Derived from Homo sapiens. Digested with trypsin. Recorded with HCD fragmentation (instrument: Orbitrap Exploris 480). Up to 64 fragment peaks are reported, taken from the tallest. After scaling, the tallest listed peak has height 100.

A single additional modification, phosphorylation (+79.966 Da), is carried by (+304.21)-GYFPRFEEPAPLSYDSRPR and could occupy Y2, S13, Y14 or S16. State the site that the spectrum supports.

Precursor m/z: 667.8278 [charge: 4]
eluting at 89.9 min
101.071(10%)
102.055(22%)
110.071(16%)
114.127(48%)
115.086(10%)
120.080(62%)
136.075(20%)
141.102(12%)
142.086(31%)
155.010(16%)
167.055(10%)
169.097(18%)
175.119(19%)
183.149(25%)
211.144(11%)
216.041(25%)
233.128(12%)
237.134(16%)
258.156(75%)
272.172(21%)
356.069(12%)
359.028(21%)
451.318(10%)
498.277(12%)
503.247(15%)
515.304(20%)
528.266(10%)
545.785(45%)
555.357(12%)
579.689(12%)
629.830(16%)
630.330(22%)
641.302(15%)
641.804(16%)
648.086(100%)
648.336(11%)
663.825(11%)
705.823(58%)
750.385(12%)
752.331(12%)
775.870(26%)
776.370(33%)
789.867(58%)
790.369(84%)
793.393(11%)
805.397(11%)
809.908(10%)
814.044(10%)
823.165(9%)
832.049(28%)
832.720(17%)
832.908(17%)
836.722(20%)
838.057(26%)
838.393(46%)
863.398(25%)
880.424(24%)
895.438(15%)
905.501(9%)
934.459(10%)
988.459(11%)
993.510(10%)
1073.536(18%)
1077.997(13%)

What is seen for b8++ at 705.823, b10++ at 789.867 and b11++ at 838.393 fits Y2 and does not fit S13. Y2 fits b8++ at 705.823, b10++ at 789.867 and b11++ at 838.393; the alternative, Y14, fails to. There is a fit between y4++ at 258.156, b8++ at 705.823 and b10++ at 789.867 and Y2, and none between y4++ at 258.156, b8++ at 705.823 and b10++ at 789.867 and S16. site: Y2 | peptide: (+304.21)-GY(+79.97)FPRFEEPAPLSYDSRPR.

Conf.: confident
Explained peaks: 175.119 -> y1+ | 272.172 -> y2+ | 515.304 -> y4+ | 258.156 -> y4++ | 630.330 -> y5+ | 793.393 -> y6+ | 880.424 -> y7+ | 993.510 -> y8+ | 545.785 -> y9++ | 629.830 -> y11++ | 752.331 -> b3+ | 503.247 -> b5++ | 641.302 -> b7++ | 705.823 -> b8++ | 789.867 -> b10++ | 838.393 -> b11++ | 498.277 -> y4-NH3+ | 776.370 -> y6-NH3+ | 863.398 -> y7-NH3+ | 1073.536 -> y9-NH3+ | 988.459 -> b5-NH3+ | 141.102 -> internal PA-CO | 169.097 -> internal PA | 183.149 -> internal PL-CO | 211.144 -> internal PL | 102.055 -> imm E | 120.080 -> imm F | 136.075 -> imm Y | 216.041 -> imm Y(ph) | 641.804 -> b7++ M+1 | 790.369 -> b10++ M+1